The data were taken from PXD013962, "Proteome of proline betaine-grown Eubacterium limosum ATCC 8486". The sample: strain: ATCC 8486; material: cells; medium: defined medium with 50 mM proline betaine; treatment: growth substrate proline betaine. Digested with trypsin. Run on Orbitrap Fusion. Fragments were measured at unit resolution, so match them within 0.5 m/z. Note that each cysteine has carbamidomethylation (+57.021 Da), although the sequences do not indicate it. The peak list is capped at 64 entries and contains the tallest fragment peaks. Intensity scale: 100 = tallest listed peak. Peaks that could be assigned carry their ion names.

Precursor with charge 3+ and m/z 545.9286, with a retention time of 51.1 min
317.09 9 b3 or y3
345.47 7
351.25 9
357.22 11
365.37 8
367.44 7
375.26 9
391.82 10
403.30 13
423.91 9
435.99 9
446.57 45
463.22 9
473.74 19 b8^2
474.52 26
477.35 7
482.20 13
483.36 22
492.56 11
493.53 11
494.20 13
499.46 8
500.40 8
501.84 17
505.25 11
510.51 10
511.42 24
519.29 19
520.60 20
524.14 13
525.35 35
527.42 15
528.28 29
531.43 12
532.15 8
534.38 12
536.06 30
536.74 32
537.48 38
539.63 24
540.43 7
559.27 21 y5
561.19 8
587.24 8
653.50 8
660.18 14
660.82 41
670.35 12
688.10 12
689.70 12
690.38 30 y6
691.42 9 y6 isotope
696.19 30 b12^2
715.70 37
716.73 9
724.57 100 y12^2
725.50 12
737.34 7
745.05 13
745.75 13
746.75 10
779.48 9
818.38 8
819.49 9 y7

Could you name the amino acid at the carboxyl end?
K, lysine.

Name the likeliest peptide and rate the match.
GMQDKQEEMLEAVK, probability 99%

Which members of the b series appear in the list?
b8 and b12.

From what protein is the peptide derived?
Carbon monoxide dehydrogenase (acsE, A0A0U3EME7), residues 172 to 185.

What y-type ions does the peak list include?
y5, y6, y7 and y12.

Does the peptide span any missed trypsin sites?
No cut occurred after K5, so the count is 1.